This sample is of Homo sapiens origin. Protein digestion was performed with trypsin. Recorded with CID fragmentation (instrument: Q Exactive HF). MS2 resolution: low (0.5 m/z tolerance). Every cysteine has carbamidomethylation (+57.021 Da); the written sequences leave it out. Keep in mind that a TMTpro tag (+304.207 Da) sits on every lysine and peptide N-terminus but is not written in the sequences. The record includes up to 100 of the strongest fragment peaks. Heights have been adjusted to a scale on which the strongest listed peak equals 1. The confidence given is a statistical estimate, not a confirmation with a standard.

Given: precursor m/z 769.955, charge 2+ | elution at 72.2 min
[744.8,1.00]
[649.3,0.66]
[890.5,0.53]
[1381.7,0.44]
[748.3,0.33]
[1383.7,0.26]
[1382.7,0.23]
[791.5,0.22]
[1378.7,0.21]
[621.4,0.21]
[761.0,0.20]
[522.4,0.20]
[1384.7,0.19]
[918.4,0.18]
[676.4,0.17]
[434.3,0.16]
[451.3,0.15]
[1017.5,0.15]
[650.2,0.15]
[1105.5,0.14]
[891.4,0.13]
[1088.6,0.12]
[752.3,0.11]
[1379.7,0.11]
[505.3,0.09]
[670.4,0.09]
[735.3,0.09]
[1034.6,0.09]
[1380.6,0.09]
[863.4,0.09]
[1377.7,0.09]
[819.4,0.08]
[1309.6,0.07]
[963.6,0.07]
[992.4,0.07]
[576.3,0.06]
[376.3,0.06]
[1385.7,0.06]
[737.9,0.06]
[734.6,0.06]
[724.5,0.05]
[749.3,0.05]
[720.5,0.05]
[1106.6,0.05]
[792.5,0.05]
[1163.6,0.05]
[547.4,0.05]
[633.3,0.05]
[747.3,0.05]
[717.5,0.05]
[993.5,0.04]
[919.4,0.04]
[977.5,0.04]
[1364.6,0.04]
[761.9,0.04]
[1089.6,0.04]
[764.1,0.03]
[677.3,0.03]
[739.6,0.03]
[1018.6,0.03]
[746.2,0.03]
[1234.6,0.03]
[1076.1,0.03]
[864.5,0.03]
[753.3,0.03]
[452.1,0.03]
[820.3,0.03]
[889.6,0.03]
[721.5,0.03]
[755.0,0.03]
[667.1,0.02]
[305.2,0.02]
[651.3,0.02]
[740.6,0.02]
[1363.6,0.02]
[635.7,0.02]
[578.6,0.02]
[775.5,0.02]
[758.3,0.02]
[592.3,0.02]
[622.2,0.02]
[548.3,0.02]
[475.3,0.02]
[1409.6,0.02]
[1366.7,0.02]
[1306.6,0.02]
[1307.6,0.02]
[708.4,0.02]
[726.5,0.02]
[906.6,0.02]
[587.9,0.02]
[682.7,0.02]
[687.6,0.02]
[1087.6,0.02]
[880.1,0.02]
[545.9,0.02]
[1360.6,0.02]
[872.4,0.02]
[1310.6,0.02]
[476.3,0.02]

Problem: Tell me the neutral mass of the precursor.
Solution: 1537.895 Da, found by subtracting 1.00728 from the m/z and multiplying the difference by 2.

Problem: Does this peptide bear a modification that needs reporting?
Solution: No, none to report.

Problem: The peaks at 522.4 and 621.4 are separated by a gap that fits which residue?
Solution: The match is valine (V): gap 99.0, residue mass 99.1.

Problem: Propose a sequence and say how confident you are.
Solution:
1. AEAGDAVVAK (99%)

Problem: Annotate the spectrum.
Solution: 376.3 b1 | 434.3 y1-NH3 | 451.3 y1 | 505.3 b2 | 522.4 y2 | 576.3 b3 | 621.4 y3 | 622.2 y3 iso1 | 633.3 b4 | 720.5 y4 | 721.5 y4 iso1 | 748.3 b5 | 749.3 b5 iso1 | 761.0 prec-H2O^2+ | 791.5 y5 | 792.5 y5 iso1 | 819.4 b6 | 820.3 b6 iso1 | 890.5 a7 | 918.4 b7 | 919.4 b7 iso1 | 963.6 y7 | 1017.5 b8 | 1018.6 b8 iso1 | 1034.6 y8 | 1088.6 b9 | 1089.6 b9 iso1 | 1163.6 y9

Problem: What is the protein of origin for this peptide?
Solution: Mitochondrial import inner membrane translocase subunit Tim29 (TIMM29, Q9BSF4), residues 15 to 24.

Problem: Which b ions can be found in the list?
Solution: b1, b2, b3, b4, b5, b6, b7, b8 and b9.